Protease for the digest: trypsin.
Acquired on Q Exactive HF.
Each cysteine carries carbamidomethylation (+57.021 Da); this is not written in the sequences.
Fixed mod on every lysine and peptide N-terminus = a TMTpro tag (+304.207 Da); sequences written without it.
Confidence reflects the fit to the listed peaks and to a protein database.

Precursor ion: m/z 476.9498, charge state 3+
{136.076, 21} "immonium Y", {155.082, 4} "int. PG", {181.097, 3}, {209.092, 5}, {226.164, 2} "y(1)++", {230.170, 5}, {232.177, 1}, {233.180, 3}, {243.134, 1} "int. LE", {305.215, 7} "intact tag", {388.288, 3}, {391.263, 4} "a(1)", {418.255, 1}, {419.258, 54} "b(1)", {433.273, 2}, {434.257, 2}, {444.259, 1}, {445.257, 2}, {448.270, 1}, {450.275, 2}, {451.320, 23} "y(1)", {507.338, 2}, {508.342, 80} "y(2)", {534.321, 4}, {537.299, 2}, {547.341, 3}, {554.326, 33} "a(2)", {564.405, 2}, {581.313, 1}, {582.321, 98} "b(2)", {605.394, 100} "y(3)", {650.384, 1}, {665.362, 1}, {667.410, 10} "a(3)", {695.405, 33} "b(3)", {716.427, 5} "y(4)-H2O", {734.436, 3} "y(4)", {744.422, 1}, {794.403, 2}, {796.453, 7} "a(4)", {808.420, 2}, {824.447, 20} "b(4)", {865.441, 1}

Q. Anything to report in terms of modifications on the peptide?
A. None to report.

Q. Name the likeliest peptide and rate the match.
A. NYLEPGK (confidence 0.99)

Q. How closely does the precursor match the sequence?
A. Expected m/z 476.9496; deviation +0.4 ppm.

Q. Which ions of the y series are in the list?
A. y1, y2, y3 and y4.

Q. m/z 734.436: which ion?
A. m/z 734.436 corresponds to y(4), i.e. the last 4 residues (EPGK), charge 1+.

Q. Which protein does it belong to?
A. Sarcoplasmic/endoplasmic reticulum calcium ATPase 2 (Atp2a2, P11507), residues 989 to 995; number of other genes with the same peptide: 1.